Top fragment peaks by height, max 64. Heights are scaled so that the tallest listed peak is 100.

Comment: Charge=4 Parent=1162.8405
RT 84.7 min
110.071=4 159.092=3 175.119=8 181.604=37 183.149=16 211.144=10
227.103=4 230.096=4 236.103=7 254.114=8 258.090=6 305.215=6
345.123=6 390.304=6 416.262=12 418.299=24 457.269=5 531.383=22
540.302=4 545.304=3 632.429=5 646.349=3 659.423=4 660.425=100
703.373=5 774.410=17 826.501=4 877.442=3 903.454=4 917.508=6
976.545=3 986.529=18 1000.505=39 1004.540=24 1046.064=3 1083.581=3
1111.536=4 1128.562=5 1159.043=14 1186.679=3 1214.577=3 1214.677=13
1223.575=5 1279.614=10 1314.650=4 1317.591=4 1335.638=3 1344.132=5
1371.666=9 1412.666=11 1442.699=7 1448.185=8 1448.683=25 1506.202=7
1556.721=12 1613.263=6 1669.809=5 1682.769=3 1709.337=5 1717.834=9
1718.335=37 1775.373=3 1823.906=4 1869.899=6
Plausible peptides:
#1 [TMTpro]-LLEPC[Carbamidomethyl]SPIPILTDAHELQPQAEGIQEAGWQPEAGTEALGR, carrying a sodium ion in place of a proton (+21.982 Da) at an undetermined site (confidence 90%)
From protein: Nestin (Nes, Q6P5H2)
Residues: 1476-1515
Precursor neutral mass: 4647.333 Da
Marked peaks:
110.071,imm H
159.092,imm W
175.119,y1
183.149,int(PI-CO)
211.144,int(PI)
227.103,int(EP)
230.096,int(PC[Carbamidomethyl]-CO)
258.090,int(PC[Carbamidomethyl])
305.215,tag ion
345.123,int(PC[Carbamidomethyl]S)
390.304,a1
416.262,y4
418.299,b1
531.383,b2
540.302,int(PILTD)
545.304,y5
632.429,a3
646.349,y6
660.425,b3
703.373,y7
774.410,y8
903.454,y9
917.508,b5
976.545,a6
986.529,b6-H2O
1000.505,y10
1004.540,b6
1046.064,b16^2
1083.581,b7-H2O
1111.536,y11-NH3
1128.562,y11
1159.043,y22^2
1186.679,a8
1214.677,b8
1279.614,y24^2
1314.650,y12
1344.132,y25^2
1371.666,y13
1412.666,y26^2
1442.699,y14
1448.185,y27^2
1448.683,y27^2 iso1
1682.769,y16-NH3
1717.834,y32^2
1869.899,y18

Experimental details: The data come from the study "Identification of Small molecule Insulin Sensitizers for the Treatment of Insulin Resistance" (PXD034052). The sample originates from Mus musculus. Recorded for this sample: multiplex: pooled TMTpro-16plex channels of mixed experimental conditions. Digested with trypsin. Acquisition details: instrument Orbitrap Eclipse, fragmentation HCD.